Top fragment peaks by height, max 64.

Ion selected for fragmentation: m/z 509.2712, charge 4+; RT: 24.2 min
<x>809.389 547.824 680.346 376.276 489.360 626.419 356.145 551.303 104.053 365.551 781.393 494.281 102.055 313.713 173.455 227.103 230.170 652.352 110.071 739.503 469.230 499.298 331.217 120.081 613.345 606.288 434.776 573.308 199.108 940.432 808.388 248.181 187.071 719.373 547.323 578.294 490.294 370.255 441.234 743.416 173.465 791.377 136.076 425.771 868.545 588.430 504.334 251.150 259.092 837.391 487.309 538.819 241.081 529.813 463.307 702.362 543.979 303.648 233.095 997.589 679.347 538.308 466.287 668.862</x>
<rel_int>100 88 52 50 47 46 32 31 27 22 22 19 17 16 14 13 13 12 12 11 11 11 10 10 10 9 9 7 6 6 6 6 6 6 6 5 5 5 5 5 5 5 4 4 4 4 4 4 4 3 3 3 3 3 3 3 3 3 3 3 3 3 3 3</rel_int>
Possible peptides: {"(tmt)-TYGEEMPEEIHLK(tmt)": "99%"}
PTMs: a TMT 6/10/11-plex tag on the N-terminus and a TMT 6/10/11-plex tag on K13 | Molecular formula: C85[13C]8H146N18[15N]2O28S | Calculated mass: 2033.0545 Da | Mass error: +0.6 ppm | Backbone bonds with an ion: 12 of 12 | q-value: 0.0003 | Taxon: Homo sapiens | Order not shown by the fragments: none
Assignments:
376.276,y1
489.360,y2
626.419,y3
313.713,y3²⁺
739.503,y4
370.255,y4²⁺
868.545,y5
434.776,y5²⁺
997.589,y6
499.298,y6²⁺
547.824,y7²⁺
365.551,y7³⁺
613.345,y8²⁺
331.217,b1
494.281,b2
551.303,b3
680.346,b4
809.389,b5
940.432,b6
425.771,y5-H2O²⁺
490.294,y6-H2O²⁺
538.819,y7-H2O²⁺
668.862,y9-H2O²⁺
791.377,b5-H2O
466.287,a2
652.352,a4
781.393,a5
187.071,int(GE)
199.108,int(PE-CO)
227.103,int(PE)
241.081,int(EE-H2O)
251.150,int(IH)
259.092,int(EE)
356.145,int(PEE)
469.230,int(PEEI)
606.288,int(PEEIH)
719.373,int(PEEIHL)
102.055,imm E
104.053,imm M
110.071,imm H
136.076,imm Y
230.170,cleaved tag

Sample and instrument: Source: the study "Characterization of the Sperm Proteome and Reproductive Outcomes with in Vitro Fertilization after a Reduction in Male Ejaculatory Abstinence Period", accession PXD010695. Sample source (organism): Homo sapiens. Proteolysis: trypsin. Spectra were acquired by HCD fragmentation; the instrument was Orbitrap Fusion.